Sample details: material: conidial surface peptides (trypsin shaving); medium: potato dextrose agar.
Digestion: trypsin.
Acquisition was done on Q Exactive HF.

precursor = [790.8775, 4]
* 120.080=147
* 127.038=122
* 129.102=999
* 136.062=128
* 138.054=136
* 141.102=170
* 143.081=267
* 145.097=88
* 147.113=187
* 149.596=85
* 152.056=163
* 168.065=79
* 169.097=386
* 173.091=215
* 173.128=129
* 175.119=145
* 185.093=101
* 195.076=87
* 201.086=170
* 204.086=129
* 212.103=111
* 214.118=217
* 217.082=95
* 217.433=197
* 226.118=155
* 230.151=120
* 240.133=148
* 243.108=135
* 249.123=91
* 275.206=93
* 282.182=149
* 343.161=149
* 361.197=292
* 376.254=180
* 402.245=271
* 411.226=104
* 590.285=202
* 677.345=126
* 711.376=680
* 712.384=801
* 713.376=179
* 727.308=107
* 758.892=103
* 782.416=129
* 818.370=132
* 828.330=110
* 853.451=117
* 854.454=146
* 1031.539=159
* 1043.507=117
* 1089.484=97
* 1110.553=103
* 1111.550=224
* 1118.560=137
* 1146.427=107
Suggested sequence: AAAETDDATTQPAIENGAVTDSPEKGEDTKK - strong, 90%
Mods: none; Molecular formula: C129H210N36O56; Calculated monoisotopic mass: 3159.4691 Da; Precursor error: +3.7 ppm; Share of listed intensity explained: 27%; Bonds covered: 10 of 30; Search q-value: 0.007; Residues whose order the peaks leave open: T5-Q11, P12-D21, P23-K25, G26-D28
Explained peaks: 147.113: y1, 275.206: y2, 376.254: y3, 677.345: y6, 1031.539: y9, 1118.560: y10, 1043.507: y20²⁺, 143.081: b2, 214.118: b3, 343.161: b4, 129.102: y1-H2O, 828.330: b9-H2O